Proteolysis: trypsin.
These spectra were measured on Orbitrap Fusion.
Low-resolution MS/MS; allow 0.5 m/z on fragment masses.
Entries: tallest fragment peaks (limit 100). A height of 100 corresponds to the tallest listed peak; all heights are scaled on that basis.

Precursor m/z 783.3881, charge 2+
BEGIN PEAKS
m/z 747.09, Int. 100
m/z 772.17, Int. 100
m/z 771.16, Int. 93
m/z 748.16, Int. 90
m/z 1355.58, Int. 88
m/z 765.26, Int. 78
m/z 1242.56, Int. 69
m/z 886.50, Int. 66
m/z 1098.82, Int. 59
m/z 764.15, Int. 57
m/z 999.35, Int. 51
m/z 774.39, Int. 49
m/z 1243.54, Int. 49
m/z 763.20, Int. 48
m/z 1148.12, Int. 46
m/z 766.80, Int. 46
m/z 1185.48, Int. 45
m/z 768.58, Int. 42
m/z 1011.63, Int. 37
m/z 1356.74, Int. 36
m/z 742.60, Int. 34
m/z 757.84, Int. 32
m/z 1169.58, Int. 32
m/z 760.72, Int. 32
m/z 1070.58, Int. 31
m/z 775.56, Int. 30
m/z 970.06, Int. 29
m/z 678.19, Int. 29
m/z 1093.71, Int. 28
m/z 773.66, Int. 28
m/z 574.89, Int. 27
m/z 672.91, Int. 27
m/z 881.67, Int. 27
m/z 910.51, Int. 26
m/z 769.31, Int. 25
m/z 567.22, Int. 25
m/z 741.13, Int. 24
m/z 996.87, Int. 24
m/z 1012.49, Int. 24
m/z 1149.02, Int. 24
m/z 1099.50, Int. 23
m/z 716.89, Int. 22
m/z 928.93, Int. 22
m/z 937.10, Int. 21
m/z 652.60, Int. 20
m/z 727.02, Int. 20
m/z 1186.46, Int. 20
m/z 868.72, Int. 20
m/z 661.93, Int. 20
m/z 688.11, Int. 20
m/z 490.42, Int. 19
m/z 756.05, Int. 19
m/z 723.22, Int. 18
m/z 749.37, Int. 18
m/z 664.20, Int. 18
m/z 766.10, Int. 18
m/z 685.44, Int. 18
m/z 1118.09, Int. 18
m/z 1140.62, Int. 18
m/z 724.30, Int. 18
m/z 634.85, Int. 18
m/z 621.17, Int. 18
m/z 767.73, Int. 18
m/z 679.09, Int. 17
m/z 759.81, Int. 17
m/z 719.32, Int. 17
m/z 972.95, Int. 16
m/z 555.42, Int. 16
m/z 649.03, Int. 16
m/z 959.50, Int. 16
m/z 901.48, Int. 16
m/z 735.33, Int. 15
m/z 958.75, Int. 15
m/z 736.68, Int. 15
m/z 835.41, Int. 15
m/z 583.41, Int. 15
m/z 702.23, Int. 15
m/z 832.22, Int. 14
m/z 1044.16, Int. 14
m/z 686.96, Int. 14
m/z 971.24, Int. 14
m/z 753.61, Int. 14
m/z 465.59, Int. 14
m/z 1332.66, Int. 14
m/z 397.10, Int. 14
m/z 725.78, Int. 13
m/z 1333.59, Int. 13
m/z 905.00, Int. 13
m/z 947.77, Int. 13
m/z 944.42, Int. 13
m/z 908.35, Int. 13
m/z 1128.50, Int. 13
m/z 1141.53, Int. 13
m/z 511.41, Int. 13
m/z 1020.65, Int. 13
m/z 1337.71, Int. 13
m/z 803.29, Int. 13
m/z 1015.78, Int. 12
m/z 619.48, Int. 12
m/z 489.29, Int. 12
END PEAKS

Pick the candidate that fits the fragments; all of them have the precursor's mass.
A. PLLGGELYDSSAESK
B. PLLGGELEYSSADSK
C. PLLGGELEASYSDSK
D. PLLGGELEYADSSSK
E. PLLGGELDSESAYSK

Answer: E
Matched ions (b and y): 12 for A, 11 for B, 10 for C, 11 for D and 16 for E.

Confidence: high
Matched peaks: 397.10 = y3, 555.42 = y5, 567.22 = b6, 771.16 = y7, 774.39 = p-H2O^2, 886.50 = y8, 999.35 = y9, 1011.63 = b10, 1012.49 = b10 13C, 1128.50 = y10, 1169.58 = b12, 1185.48 = y11, 1186.46 = y11 13C, 1242.56 = y12, 1243.54 = y12 13C, 1332.66 = b13, 1333.59 = b13 13C, 1355.58 = y13, 1356.74 = y13 13C